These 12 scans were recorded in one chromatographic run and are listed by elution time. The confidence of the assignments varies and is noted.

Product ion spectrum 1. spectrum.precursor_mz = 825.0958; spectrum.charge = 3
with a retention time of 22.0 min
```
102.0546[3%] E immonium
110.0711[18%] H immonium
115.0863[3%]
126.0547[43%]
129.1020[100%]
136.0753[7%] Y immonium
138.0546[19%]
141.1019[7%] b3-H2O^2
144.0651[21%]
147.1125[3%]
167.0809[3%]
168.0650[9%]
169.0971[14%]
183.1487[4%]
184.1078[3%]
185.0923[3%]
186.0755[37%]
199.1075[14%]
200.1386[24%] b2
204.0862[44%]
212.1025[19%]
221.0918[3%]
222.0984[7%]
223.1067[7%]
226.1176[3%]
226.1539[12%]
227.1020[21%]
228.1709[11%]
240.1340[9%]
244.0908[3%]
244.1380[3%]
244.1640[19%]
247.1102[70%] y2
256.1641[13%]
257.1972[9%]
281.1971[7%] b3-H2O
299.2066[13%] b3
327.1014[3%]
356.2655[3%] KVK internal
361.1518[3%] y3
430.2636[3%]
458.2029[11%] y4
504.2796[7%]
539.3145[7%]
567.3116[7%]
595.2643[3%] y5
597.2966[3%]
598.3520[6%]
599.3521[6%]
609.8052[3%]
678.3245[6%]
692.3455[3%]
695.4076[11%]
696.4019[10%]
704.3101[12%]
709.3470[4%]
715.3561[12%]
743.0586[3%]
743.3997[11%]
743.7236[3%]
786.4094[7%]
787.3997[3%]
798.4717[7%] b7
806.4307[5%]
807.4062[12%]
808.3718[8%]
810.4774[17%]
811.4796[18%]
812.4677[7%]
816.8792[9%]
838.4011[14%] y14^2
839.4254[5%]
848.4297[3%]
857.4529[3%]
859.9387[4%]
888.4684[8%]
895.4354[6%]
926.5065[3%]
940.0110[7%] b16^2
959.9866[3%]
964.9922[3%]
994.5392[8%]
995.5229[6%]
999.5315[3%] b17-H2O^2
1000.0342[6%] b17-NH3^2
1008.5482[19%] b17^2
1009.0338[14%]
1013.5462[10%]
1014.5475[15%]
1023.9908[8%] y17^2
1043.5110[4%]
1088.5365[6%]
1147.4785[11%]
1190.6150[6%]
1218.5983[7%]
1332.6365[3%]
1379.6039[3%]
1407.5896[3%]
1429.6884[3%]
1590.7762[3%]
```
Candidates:
1. AKVKKENPPTESYLRHHPNPM	strong

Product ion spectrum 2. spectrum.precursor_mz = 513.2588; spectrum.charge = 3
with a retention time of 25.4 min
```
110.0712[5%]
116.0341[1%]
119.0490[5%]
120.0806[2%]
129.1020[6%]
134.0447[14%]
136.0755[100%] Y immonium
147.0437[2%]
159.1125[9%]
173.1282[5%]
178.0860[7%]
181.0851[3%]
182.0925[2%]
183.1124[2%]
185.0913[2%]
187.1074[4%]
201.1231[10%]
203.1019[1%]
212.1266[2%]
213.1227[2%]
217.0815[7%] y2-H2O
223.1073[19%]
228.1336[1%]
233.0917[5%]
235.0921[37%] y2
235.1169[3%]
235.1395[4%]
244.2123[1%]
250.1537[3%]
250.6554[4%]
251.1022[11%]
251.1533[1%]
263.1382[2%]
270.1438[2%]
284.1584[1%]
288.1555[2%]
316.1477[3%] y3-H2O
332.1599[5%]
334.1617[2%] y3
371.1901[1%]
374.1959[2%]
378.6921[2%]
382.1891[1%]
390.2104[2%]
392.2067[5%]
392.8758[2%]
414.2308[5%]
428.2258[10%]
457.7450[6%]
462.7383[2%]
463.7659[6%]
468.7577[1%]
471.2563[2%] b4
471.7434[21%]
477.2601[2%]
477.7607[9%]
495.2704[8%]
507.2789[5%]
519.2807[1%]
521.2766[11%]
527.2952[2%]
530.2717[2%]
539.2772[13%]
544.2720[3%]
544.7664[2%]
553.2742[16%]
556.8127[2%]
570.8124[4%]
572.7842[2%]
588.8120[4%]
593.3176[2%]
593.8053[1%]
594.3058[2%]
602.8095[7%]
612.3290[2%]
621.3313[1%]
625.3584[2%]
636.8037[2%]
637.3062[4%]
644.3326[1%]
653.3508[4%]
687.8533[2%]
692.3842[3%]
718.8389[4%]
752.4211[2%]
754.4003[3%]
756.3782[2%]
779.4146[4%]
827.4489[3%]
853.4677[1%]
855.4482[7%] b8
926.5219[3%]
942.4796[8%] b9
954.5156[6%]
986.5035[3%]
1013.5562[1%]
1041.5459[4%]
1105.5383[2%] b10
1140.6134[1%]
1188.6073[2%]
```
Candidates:
1. QLTQNVNGSYVVES	moderate

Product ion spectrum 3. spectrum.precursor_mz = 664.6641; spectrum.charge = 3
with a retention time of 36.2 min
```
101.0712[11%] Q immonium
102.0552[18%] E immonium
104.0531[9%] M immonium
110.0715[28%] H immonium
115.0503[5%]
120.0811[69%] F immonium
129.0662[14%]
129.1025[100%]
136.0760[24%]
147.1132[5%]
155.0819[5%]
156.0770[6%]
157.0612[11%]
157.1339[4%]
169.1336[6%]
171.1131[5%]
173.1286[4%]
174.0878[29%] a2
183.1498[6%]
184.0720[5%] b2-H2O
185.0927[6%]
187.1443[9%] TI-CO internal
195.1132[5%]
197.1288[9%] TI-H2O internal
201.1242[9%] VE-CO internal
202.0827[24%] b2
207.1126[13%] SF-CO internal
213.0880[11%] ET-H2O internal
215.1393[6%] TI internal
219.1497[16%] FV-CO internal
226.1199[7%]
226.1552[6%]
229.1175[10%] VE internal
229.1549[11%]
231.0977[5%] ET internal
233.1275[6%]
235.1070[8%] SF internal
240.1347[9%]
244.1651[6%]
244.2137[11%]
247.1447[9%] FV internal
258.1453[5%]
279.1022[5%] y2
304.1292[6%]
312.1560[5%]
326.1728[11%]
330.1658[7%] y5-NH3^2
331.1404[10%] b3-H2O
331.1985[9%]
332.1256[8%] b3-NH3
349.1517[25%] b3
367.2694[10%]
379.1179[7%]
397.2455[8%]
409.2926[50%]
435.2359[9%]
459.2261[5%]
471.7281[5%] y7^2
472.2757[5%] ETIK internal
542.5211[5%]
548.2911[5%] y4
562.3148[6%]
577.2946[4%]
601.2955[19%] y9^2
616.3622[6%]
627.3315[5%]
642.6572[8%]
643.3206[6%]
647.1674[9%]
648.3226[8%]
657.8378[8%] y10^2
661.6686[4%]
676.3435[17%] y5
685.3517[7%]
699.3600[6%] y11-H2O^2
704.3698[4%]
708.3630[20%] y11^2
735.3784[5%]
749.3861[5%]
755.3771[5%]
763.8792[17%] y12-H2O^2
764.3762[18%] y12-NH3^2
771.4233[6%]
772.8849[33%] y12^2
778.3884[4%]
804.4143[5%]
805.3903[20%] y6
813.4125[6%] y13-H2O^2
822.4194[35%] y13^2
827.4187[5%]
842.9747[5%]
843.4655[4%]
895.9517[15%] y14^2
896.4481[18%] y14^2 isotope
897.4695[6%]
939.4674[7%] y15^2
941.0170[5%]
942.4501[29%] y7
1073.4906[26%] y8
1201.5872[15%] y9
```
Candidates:
1. NSFVETIKMHEQRIME	very strong

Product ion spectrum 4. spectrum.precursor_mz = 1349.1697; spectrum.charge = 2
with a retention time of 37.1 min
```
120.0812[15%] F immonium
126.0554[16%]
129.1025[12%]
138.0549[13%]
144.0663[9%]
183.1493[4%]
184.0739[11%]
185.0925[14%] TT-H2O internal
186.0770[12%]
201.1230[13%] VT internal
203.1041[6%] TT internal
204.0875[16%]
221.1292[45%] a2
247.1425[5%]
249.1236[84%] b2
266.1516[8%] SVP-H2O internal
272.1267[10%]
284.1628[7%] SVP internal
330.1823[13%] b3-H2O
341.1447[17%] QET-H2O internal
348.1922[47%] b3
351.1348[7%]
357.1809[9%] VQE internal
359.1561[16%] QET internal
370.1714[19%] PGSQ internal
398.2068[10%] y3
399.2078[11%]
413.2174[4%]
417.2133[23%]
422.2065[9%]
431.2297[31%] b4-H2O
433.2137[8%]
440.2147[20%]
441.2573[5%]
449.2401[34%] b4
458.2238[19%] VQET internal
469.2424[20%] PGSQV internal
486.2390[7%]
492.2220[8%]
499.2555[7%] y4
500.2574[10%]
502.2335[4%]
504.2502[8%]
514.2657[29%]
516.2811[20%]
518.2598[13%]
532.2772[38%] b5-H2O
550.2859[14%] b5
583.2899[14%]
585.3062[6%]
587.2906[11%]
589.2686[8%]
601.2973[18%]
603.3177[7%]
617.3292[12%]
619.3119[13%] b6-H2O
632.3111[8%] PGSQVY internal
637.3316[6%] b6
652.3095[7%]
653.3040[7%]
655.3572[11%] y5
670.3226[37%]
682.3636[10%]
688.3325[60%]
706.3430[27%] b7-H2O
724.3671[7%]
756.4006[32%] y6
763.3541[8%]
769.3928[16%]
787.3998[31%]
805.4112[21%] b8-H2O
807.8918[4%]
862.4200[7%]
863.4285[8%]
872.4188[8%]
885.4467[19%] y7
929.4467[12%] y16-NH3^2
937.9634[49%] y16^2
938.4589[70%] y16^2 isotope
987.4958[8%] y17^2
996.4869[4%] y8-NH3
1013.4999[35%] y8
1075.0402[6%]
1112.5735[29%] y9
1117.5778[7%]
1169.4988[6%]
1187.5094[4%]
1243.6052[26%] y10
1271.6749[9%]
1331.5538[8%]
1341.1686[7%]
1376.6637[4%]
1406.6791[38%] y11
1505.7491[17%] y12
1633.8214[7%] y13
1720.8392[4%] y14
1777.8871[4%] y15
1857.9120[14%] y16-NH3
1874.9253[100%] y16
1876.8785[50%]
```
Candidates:
1. TFVTTSSVPGSQVYMVQETRTHEI	very strong

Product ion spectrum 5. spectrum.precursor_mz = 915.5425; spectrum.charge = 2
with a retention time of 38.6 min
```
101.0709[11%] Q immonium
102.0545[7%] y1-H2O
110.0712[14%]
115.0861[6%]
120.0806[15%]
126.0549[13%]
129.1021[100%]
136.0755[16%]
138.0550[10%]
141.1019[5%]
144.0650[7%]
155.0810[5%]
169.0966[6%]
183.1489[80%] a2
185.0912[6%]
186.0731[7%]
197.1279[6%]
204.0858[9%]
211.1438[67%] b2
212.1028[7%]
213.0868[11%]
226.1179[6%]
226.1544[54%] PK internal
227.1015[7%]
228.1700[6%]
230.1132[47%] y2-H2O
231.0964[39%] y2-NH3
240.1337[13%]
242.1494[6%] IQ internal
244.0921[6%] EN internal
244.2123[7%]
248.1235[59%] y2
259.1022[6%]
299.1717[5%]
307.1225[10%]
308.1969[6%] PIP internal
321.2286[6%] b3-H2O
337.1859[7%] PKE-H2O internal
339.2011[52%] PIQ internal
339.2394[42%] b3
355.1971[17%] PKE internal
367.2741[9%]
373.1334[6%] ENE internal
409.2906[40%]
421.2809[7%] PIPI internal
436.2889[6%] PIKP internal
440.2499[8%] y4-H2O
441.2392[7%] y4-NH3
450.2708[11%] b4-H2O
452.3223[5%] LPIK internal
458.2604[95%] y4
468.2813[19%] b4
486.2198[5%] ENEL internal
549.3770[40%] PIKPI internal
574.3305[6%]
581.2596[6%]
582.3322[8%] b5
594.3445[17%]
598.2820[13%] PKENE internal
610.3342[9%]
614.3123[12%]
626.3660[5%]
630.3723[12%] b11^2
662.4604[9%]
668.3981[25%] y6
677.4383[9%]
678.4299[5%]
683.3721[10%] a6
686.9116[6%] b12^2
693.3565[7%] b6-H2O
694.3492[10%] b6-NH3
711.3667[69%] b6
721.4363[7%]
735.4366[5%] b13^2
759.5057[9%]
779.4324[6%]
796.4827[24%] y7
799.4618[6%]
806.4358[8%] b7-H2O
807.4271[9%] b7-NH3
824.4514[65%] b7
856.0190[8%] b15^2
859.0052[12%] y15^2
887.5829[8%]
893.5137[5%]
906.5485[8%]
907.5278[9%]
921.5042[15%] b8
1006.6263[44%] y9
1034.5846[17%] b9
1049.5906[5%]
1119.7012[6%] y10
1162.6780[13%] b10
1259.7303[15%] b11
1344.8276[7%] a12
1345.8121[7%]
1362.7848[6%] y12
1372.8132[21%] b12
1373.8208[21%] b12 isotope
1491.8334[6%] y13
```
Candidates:
1. IPKENELPIKPIPIQT	very strong

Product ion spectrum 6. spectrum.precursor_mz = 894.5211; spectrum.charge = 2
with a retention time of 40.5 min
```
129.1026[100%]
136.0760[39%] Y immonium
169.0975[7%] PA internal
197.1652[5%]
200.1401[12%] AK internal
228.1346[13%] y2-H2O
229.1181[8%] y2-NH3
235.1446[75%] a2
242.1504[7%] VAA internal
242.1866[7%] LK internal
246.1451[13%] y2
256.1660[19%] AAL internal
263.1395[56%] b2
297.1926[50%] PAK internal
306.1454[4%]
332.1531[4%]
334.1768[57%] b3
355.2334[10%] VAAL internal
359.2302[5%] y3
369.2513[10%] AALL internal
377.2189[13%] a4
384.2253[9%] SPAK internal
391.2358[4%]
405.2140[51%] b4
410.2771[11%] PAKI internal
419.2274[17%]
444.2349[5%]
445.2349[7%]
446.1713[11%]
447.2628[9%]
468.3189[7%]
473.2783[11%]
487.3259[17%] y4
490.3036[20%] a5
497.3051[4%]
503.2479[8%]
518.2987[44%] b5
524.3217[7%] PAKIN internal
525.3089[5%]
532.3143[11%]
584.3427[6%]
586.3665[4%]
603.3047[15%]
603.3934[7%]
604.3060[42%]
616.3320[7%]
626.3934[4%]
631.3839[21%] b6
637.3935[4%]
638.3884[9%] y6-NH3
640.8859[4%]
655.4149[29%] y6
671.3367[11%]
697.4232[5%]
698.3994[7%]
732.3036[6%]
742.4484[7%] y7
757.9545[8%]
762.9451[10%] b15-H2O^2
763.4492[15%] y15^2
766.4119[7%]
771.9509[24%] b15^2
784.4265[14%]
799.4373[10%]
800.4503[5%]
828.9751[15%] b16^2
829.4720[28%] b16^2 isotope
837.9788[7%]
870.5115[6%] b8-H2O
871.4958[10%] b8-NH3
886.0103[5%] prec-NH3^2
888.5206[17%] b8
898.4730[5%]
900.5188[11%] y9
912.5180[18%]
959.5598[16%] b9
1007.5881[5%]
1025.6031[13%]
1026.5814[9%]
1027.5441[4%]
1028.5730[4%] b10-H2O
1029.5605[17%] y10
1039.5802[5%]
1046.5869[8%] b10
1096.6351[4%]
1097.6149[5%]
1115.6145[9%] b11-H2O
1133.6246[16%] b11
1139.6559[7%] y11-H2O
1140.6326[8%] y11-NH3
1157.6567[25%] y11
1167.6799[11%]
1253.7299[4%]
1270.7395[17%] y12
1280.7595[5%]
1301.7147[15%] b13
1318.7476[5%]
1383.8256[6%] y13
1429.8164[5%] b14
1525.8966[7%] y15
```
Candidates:
1. YVAALLKEASSPAKINI	very strong

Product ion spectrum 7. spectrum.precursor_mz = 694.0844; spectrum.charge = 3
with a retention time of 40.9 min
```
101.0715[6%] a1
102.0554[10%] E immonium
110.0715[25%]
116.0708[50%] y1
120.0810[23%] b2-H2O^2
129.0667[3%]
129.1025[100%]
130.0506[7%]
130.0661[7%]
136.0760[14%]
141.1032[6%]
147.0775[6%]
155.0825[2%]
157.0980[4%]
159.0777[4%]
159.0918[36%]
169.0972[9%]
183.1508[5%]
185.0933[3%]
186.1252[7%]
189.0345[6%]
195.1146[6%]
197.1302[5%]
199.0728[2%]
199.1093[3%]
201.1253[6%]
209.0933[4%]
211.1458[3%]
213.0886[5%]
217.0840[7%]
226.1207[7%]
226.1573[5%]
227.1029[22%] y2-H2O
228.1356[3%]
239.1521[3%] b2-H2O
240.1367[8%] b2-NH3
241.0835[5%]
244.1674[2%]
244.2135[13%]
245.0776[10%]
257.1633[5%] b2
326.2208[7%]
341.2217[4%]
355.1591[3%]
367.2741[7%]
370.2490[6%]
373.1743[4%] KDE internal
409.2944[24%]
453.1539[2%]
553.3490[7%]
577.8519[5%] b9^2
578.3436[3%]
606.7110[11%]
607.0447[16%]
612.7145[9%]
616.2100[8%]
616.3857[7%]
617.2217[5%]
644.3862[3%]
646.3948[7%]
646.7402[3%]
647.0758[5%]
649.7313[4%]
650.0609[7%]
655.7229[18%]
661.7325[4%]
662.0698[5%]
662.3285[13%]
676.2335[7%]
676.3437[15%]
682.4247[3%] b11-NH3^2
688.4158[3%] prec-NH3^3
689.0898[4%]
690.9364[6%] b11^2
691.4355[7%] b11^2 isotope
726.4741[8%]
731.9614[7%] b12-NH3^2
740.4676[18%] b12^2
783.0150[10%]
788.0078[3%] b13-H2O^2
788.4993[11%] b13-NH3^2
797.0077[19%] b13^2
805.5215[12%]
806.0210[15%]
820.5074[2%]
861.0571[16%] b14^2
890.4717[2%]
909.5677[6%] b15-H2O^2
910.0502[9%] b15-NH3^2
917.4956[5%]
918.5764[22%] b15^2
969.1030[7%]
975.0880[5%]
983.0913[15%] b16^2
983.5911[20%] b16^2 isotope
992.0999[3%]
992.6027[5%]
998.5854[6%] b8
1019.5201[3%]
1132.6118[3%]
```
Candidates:
1. QKFRPLLDRILVIKDEP	very strong

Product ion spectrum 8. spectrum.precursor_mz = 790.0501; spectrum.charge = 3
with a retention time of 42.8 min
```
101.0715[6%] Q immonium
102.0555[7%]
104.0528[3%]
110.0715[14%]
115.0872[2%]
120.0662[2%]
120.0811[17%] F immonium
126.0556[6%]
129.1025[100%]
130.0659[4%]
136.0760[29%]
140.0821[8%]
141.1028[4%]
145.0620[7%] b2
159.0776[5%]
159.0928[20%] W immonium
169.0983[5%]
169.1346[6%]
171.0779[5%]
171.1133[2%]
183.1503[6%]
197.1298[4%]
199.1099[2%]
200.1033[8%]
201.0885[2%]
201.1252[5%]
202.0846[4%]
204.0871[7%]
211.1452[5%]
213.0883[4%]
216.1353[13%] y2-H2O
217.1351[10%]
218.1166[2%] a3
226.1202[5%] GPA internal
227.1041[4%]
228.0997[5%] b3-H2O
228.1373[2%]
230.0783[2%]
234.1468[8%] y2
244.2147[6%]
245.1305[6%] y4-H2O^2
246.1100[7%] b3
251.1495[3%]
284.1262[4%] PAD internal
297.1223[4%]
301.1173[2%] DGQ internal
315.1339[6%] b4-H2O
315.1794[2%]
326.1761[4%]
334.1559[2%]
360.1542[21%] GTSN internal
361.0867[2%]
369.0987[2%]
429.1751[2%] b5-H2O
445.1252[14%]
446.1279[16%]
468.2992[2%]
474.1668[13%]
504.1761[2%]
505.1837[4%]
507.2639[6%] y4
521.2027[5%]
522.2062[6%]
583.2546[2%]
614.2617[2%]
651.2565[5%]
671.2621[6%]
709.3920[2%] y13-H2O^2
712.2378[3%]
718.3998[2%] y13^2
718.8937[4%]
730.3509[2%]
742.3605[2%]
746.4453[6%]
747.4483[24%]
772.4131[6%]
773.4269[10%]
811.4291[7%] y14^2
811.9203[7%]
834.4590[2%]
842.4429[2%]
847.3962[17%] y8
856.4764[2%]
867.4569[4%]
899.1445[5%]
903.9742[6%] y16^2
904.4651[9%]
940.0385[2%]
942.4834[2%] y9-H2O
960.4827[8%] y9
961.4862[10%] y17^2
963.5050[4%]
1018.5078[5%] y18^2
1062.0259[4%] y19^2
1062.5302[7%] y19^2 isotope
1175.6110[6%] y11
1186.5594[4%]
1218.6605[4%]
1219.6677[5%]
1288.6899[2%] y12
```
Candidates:
1. SGTSNDGQWFLSKLGPADSWKS	very strong

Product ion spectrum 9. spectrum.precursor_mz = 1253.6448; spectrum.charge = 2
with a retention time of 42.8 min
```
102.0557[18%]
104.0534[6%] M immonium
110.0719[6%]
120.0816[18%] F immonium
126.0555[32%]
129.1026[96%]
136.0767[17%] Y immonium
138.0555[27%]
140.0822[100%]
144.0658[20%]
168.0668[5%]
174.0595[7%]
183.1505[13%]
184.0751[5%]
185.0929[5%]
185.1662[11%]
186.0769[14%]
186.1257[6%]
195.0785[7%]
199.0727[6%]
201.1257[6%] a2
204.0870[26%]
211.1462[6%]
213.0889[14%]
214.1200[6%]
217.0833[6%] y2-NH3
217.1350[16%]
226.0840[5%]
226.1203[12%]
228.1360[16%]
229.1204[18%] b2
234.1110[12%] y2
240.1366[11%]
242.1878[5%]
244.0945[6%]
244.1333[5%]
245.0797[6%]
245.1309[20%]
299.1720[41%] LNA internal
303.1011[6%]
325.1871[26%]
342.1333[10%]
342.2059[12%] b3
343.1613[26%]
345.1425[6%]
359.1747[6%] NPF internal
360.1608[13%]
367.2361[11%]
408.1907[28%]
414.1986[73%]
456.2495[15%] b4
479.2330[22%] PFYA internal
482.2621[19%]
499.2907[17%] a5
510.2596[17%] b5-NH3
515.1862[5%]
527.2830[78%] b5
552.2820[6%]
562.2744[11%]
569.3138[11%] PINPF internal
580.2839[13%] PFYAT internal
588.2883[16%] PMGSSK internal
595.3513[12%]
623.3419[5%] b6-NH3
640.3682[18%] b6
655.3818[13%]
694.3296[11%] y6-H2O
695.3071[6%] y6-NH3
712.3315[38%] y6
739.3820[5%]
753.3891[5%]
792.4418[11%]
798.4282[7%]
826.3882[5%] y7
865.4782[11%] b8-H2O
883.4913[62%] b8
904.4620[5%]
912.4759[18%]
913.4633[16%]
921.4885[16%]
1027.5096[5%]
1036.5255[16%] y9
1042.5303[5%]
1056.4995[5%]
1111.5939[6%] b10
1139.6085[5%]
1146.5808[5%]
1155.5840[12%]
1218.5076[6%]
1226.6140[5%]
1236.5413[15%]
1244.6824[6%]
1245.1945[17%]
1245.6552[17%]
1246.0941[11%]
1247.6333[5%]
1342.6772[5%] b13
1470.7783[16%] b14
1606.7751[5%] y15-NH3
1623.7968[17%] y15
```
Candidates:
1. IDLNAIKDPMGSSKPINPFYATN	very strong

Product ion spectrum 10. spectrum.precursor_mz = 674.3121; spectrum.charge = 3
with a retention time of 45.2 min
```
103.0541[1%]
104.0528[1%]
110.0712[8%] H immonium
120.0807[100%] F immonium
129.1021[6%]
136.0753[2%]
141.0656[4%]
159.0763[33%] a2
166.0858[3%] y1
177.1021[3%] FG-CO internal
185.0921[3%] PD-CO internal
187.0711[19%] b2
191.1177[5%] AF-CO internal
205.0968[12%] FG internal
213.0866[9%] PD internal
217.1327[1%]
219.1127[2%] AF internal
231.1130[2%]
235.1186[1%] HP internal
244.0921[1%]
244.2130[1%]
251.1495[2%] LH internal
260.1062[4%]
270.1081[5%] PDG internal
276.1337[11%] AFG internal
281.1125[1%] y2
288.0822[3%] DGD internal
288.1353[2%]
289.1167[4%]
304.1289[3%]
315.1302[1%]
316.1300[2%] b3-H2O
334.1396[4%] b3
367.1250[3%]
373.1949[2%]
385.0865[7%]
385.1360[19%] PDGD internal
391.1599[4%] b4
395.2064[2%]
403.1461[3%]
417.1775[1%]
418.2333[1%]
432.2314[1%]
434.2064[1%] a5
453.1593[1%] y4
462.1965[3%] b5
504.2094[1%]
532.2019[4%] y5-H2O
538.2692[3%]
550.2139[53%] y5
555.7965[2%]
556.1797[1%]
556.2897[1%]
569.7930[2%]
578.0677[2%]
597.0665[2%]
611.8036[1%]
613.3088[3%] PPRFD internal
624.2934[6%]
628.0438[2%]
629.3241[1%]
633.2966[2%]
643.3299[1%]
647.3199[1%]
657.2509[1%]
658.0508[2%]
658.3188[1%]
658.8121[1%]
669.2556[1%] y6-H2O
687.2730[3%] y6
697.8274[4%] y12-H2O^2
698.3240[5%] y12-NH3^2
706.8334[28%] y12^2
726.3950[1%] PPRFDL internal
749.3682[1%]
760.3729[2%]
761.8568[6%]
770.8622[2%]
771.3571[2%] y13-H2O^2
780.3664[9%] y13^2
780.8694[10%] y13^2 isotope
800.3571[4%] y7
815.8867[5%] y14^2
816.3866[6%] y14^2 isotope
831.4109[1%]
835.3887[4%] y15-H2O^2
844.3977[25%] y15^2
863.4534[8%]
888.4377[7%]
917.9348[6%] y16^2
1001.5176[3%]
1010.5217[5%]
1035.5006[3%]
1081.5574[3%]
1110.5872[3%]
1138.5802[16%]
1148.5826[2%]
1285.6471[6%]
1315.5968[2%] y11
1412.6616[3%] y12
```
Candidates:
1. DAFGAFPPRFDLHPDGDF	very strong

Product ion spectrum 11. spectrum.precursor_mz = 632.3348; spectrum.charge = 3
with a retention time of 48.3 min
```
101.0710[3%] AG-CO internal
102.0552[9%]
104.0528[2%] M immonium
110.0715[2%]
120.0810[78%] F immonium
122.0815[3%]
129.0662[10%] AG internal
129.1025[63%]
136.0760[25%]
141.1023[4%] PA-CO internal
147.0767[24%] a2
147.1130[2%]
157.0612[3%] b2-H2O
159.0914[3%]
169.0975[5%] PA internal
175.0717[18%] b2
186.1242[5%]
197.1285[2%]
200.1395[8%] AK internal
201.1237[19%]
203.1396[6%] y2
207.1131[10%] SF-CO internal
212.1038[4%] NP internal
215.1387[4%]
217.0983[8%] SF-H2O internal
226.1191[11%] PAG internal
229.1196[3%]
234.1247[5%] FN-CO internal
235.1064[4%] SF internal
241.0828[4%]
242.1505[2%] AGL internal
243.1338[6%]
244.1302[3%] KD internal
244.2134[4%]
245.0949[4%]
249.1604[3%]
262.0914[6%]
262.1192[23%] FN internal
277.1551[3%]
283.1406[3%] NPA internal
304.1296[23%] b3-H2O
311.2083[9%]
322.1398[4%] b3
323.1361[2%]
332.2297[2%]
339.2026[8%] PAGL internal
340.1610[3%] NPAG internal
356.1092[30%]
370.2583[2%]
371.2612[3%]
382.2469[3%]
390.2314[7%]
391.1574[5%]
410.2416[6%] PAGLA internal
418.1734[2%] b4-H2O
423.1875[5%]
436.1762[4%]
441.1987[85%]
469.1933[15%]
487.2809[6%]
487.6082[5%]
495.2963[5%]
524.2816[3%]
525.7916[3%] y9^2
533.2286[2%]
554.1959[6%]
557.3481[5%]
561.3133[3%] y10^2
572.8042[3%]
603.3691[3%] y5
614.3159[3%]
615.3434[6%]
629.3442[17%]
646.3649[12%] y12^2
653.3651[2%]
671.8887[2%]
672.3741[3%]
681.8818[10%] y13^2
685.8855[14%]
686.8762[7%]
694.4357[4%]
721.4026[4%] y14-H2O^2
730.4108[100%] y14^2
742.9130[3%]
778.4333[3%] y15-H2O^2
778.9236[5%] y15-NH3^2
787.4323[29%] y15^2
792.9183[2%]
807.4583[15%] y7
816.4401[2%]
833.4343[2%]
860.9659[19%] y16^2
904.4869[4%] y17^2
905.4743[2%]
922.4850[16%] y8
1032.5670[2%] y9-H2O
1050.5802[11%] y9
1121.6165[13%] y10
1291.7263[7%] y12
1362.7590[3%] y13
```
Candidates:
1. SSFNPAGLAKDGFRMILA	very strong

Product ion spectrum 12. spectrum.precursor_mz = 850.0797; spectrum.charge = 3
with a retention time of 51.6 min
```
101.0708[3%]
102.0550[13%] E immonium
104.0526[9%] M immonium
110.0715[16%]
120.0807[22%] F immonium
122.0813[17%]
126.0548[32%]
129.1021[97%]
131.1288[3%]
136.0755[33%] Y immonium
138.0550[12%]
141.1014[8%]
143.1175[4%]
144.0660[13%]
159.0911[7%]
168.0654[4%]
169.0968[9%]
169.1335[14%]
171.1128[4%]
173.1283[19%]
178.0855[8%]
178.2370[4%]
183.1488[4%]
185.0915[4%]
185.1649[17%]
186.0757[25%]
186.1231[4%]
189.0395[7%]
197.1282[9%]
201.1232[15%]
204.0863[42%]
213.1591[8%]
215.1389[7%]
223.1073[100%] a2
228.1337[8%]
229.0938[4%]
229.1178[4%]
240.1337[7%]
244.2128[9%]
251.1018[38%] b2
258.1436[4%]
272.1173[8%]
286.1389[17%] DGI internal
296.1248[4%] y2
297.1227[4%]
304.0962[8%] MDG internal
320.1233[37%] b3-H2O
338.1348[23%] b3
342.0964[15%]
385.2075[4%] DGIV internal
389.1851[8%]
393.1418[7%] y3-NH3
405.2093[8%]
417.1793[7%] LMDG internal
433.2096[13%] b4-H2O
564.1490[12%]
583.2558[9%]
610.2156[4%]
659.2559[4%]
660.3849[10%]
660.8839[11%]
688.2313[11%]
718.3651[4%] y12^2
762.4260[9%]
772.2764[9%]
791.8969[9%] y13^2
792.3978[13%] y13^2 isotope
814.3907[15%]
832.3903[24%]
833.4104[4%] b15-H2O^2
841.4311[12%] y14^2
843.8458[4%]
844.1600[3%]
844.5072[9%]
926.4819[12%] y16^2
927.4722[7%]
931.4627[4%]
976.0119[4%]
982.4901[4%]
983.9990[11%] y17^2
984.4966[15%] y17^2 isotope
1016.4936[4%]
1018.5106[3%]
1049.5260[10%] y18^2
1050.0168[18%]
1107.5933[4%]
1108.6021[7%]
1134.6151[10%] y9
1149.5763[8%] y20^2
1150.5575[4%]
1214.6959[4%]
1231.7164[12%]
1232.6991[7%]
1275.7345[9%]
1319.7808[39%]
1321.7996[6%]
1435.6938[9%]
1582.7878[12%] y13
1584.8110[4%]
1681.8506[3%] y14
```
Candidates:
1. SYSLMDGIVFGEDLRDKVLNNY	strong

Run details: Material from Diaphorina citri was analysed. No protease digestion was performed before the peptides were measured. Mass spectrometer: Orbitrap Fusion Lumos.